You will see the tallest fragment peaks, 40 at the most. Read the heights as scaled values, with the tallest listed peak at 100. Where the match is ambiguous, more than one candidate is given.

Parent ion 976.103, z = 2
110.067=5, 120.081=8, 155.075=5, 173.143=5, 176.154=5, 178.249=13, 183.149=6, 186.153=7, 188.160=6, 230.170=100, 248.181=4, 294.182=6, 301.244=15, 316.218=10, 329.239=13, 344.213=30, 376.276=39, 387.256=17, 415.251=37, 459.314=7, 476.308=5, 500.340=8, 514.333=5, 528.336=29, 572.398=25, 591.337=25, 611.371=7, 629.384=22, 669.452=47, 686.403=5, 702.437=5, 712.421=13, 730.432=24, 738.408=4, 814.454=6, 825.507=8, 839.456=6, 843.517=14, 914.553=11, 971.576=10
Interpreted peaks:
y1: 376.276
y3: 572.398
y4: 669.452
b1: 344.213
b2: 415.251
b3: 528.336
b4: 629.384
b5: 730.432
b6: 843.517
b7: 914.553
b8: 971.576
b4-H2O: 611.371
b5-H2O: 712.421
b6-H2O: 825.507
a1: 316.218
a2: 387.256
a3: 500.340
a5: 702.437
internal-PPV: 294.182
whole tag: 230.170
Interpretation: [+229.1629]-NALTTLAGPLTPPVK[+229.1629]
ID confidence: 0.99
Modified residues: a TMT 6/10/11-plex tag on the N-terminus and a TMT 6/10/11-plex tag on K15 | Share of listed intensity explained: 75% | Cleavages seen: 11 of 14 | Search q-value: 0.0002 | Protein: Negative elongation factor A (NELFA, Q9H3P2) | Taxon: Homo sapiens | Order not fixed by the main ion series: P9-T11, P13-V14

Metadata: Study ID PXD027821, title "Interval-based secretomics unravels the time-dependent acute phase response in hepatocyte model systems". The sample derives from Homo sapiens. Conditions of this sample: material: secretome (cell culture supernatant). The protease here was trypsin. Instrument for these spectra: Q Exactive.